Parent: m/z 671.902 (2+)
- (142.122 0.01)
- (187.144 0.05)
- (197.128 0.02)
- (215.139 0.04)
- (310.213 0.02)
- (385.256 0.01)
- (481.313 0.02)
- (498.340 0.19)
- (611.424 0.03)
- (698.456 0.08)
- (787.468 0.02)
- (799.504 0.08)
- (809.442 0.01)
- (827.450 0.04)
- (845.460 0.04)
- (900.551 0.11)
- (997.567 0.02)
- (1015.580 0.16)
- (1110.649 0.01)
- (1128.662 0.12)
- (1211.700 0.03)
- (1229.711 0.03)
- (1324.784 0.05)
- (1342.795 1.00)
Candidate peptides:
1. LTLDTTSIPLRL, high, 99%
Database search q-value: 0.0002; Measured neutral mass: 1341.789 Da; Order not fixed by the main ion series: P9-R11
Peak labels: a2 = 187.14, b2-H2O = 197.13, b2 = 215.14, b3-H2O = 310.21, y4-NH3 = 481.31, y4 = 498.34, y5 = 611.42, y6 = 698.46, y7 = 799.50, b8-H2O = 827.45, b8 = 845.46, y8 = 900.55, y9-H2O = 997.57, y9 = 1015.58, y10-H2O = 1110.65, y10 = 1128.66, b11 = 1211.70, y11 = 1229.71, precursor = 1342.80

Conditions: Organism of origin: Homo sapiens. The sample: run type: fraction series; strain: SK-N-MC expressing HLA-A*02:01; material: cells; health: Ewing sarcoma; treatment: untreated; extract: HLA class I peptides (bb7.2 immunoprecipitation); fraction: 4. The peptides under study were measured in the absence of a protease digestion step. Recorded on Orbitrap Fusion.